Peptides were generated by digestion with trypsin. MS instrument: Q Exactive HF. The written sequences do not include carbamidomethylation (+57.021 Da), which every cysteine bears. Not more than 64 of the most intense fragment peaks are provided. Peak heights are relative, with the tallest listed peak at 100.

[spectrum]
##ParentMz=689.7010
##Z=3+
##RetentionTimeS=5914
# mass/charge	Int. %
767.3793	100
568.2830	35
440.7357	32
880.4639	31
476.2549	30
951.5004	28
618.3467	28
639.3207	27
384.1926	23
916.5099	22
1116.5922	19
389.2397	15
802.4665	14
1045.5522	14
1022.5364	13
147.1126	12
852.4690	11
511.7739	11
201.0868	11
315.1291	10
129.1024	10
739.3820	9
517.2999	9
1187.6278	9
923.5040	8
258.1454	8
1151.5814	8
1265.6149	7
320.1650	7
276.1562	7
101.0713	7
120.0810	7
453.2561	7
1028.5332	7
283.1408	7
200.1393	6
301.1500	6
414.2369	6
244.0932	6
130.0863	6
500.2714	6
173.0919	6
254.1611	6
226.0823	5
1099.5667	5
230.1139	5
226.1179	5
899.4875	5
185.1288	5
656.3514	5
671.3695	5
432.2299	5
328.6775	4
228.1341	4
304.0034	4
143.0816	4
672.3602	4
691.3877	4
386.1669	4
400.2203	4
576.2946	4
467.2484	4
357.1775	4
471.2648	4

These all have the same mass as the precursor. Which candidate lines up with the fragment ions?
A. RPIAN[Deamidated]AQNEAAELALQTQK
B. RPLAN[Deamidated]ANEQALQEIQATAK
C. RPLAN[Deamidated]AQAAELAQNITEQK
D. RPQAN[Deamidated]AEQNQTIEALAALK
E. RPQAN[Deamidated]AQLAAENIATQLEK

Answer: E
Series b and y, matched ions: 2 for A, 2 for B, 3 for C, 6 for D and 26 for E.

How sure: secure
Identified fragments: Q immonium (101.0713), y1-18 (129.1024), y1-17 (130.0863), internal-AA (143.0816), y1 (147.1126), internal-AT (173.0919), internal-LA (185.1288), internal-NI-28 (200.1393), internal-AE (201.0868), internal-EN-18 (226.0823), internal-PQ (226.1179), internal-NI (228.1341), internal-TQ (230.1139), internal-EN (244.0932), b2 (254.1611), y2-18 (258.1454), y2 (276.1562), internal-ATQ-18 (283.1408), internal-ATQ (301.1500), internal-QAN[Deamidated] (315.1291), b6(2+) (320.1650), internal-ENI (357.1775), b7(2+) (384.1926), internal-QAN[Deamidated]A (386.1669), y3 (389.2397), internal-NIAT (400.2203), internal-IATQ (414.2369), b8(2+) (440.7357), b4 (453.2561), b9-18(2+) (467.2484), b9(2+) (476.2549), y4-17 (500.2714), b10(2+) (511.7739), y4 (517.2999), b5 (568.2830), b11(2+) (576.2946), y5 (618.3467), b6 (639.3207), y6-18 (671.3695), y6-17 (672.3602), a7 (739.3820), b7 (767.3793), y7 (802.4665), a8 (852.4690), b8 (880.4639), y8-17 (899.4875), y8 (916.5099), a9 (923.5040), b9 (951.5004), b10 (1022.5364), y9-17 (1028.5332), y9 (1045.5522), y10-17 (1099.5667), y10 (1116.5922), b11 (1151.5814), y11 (1187.6278), b12 (1265.6149)